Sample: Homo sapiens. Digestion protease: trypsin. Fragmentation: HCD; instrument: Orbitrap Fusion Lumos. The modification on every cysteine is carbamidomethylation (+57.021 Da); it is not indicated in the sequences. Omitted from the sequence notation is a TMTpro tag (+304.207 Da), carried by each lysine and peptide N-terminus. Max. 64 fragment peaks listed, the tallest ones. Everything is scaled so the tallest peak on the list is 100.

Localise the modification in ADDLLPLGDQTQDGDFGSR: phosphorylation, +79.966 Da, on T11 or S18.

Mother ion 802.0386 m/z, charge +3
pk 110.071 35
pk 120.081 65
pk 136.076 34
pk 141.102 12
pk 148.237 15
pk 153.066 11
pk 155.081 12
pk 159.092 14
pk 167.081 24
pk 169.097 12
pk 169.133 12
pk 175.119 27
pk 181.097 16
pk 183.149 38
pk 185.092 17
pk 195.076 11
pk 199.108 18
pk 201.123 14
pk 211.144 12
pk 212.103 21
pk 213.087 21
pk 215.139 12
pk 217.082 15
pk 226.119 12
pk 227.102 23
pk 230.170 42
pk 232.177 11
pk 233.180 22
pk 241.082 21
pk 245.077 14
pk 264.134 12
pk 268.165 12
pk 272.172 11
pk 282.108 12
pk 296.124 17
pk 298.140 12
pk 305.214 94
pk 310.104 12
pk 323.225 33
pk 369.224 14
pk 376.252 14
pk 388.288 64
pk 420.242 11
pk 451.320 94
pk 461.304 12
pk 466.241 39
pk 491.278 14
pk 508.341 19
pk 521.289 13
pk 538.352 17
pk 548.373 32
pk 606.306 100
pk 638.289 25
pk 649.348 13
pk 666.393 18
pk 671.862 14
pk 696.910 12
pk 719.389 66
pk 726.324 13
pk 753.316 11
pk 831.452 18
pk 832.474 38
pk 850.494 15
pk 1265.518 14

A modification at T11 accounts for y4 at 466.241, y6 at 638.289 and y7 at 753.316, whereas one at S18 does not. Modified at T11: ADDLLPLGDQT[+79.9663]QDGDFGSR.

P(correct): 0.99
Explained peaks: b3 at 606.31; cleaved tag at 305.21; b4 at 719.39; immonium F at 120.08; y4 at 466.24; b5 at 832.47; y1 at 175.12; y6 at 638.29; b1 at 376.25; b2 at 491.28; int(PLG) at 268.17; y7 at 753.32